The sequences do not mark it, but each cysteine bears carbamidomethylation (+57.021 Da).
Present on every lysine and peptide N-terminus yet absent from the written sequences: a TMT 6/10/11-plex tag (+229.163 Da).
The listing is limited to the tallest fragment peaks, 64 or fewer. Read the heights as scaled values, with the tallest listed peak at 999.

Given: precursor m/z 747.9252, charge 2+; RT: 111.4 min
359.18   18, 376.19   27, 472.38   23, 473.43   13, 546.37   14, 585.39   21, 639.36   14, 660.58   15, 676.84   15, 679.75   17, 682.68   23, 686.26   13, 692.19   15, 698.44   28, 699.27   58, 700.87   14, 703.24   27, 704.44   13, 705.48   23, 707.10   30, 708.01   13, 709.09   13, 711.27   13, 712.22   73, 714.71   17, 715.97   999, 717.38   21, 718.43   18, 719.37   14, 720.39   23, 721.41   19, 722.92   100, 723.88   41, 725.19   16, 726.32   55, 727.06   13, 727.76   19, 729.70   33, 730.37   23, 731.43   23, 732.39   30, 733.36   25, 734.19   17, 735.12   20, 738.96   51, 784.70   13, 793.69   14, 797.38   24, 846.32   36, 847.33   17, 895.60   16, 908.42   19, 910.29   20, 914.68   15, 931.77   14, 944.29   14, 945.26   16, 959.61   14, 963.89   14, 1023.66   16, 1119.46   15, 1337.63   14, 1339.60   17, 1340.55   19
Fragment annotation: 376.19 is y1, 732.39 is b4, 738.96 is precursor-H2O^2, 910.29 is y5
Assignment: ELIM(+15.99)CNIK
Confidence: high
Modified residues: oxidation on M4
Molecular formula: C59[13C]8H117N13[15N]2O18S2
Precursor mass error: +0.5 ppm
Matched intensity: 5%
Bond coverage: 3 of 7
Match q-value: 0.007

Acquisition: Sample: Mus musculus. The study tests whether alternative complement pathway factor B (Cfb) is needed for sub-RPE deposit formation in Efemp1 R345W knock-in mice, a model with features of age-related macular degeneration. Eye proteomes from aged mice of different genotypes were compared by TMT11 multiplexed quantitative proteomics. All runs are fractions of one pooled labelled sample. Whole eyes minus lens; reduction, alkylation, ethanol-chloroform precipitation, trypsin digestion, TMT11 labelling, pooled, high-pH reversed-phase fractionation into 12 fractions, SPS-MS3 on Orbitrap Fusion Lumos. The enzyme used for digestion was trypsin. Recorded with CID fragmentation (instrument: Orbitrap Fusion Lumos). Fragment m/z values are accurate only to about 0.5.